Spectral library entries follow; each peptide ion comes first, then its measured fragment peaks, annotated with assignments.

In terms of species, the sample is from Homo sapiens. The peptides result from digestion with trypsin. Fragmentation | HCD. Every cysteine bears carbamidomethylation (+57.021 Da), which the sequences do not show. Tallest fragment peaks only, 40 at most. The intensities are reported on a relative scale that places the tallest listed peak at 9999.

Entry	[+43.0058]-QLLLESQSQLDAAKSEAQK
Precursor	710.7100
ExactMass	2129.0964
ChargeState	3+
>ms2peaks
| 172.071 | 9999 | <b1>;
| 285.155 | 7431 | <b2>;
| 913.460 | 2866 |;
| 1060.553 | 1886 | <y10>;
| 240.134 | 1878 |;
| 247.143 | 1839 |;
| 745.882 | 1794 | <y14++>;
| 216.097 | 1787 | <int SQ>;
| 258.144 | 1629 | <y2-NH3>;
| 947.478 | 1064 | <y9>;
| 826.472 | 1061 |;
| 147.112 | 911 | <y1>;
| 175.086 | 911 |;
| 832.453 | 864 | <y8>;
| 1275.661 | 828 | <y12>;
| 690.380 | 787 | <y6>;
| 562.285 | 781 | <y5>;
| 257.159 | 765 | <a2>;
| 294.180 | 764 |;
| 997.455 | 757 |;
| 327.129 | 738 |;
| 227.174 | 731 | <int LL>;
| 175.119 | 713 |;
| 215.139 | 701 | <int LE-CO>;
| 381.215 | 698 | <y7++>;
| 816.416 | 696 |;
| 810.395 | 670 | <y15++>;
| 1784.241 | 668 |;
| 187.072 | 654 | <int DA>;
| 398.239 | 653 | <b3>;
| 219.148 | 651 |;
| 229.093 | 648 |;
| 274.117 | 648 |;
| 866.951 | 603 | <y16++>;
| 761.418 | 599 | <y7>;
| 159.091 | 596 |;
| 243.135 | 579 | <int LE>;
| 713.917 | 551 |;
| 981.481 | 545 |;
| 200.141 | 545 | <int AK>
How sure: 90%

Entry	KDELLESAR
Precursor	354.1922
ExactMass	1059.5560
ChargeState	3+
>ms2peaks
| 285.009 | 9999 |;
| 462.230 | 5988 | <y4>;
| 333.188 | 5240 | <y3>;
| 175.119 | 4991 | <y1>;
| 444.220 | 3843 | <y4-H2O>;
| 387.198 | 3371 |;
| 486.255 | 3269 | <b4>;
| 120.081 | 3127 |;
| 528.277 | 2890 |;
| 244.129 | 2674 | <b2>;
| 468.245 | 1580 | <b4-H2O>;
| 373.081 | 1411 |;
| 373.172 | 1327 | <b3>;
| 254.161 | 1283 |;
| 246.156 | 1206 | <y2>;
| 500.281 | 1185 |;
| 158.092 | 1140 | <y1-NH3>;
| 268.979 | 1083 |;
| 303.019 | 1000 |;
| 458.258 | 898 | <a4>;
| 324.179 | 738 |;
| 599.342 | 738 | <b5>;
| 129.102 | 727 |;
| 357.213 | 717 |;
| 445.218 | 654 |;
| 197.164 | 605 |;
| 450.235 | 598 |;
| 245.076 | 530 | <int DE>;
| 571.346 | 525 | <a5>;
| 290.145 | 515 |;
| 229.130 | 500 | <y2-NH3>;
| 194.103 | 496 |;
| 369.196 | 488 |;
| 226.118 | 486 | <b2-H2O>;
| 270.192 | 471 |;
| 399.234 | 455 |;
| 358.159 | 293 | <int DEL>;
| 330.919 | 283 |;
| 575.315 | 271 | <y5>;
| 325.234 | 253 |
How sure: 99%